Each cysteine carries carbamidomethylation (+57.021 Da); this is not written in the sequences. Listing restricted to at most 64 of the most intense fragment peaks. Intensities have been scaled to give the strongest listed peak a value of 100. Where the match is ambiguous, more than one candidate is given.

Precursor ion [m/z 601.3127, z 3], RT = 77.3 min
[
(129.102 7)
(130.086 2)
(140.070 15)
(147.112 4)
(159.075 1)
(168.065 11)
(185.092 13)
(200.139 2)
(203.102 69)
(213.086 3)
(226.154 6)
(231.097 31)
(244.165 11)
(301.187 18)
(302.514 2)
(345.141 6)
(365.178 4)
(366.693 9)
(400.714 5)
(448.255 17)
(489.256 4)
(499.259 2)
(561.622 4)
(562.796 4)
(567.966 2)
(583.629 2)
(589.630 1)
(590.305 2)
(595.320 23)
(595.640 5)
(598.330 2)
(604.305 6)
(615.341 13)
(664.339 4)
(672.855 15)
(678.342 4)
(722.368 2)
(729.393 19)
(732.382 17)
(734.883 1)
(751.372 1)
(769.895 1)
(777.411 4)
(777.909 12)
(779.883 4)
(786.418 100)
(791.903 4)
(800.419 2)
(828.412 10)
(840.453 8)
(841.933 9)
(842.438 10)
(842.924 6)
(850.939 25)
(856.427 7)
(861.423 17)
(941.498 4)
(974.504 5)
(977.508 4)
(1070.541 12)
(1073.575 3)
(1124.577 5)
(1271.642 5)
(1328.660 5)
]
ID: TENLDRVIEHFFGPK (almost certain)
Modifications: none
Chemical formula: C82H124N22O24
Calculated monoisotopic mass: 1800.9159 Da
Precursor mass error: +0.2 ppm
Explained intensity: 81%
Bonds covered: 14 of 14
Organism: Nasonia vitripennis
Measured neutral mass: 1800.916 Da
Stretches of unproven order: none
Peaks accounted for: y1-H2O = 129.10 | y1-NH3 = 130.09 | y1 = 147.11 | a2 = 203.10 | b2-H2O = 213.09 | y2-H2O = 226.15 | b2 = 231.10 | y2 = 244.17 | y3 = 301.19 | b3 = 345.14 | b6++ = 365.18 | y6++ = 366.69 | y4 = 448.26 | internal-NLDR = 499.26 | y5 = 595.32 | prec-NH3+++ = 595.64 | b10++ = 604.31 | y10++ = 615.34 | y11-NH3++ = 664.34 | y11++ = 672.86 | y12++ = 729.39 | y6 = 732.38 | b12++ = 751.37 | y13-H2O++ = 777.41 | y13-NH3++ = 777.91 | b13++ = 779.88 | y13++ = 786.42 | a7 = 800.42 | b7 = 828.41 | y14-H2O++ = 841.93 | y14-H2O++ M+1 = 842.44 | y14++ = 850.94 | y7 = 861.42 | b8 = 941.50 | y8 = 974.50 | b9 = 1070.54 | y9 = 1073.58

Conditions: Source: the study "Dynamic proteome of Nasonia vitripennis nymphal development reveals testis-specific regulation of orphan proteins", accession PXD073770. The sample analysed here came from Nasonia vitripennis. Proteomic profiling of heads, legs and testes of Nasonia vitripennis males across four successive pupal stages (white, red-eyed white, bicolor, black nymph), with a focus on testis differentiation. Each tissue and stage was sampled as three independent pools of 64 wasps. The proteins had been digested by trypsin. The mass spectrometer was Q Exactive HF.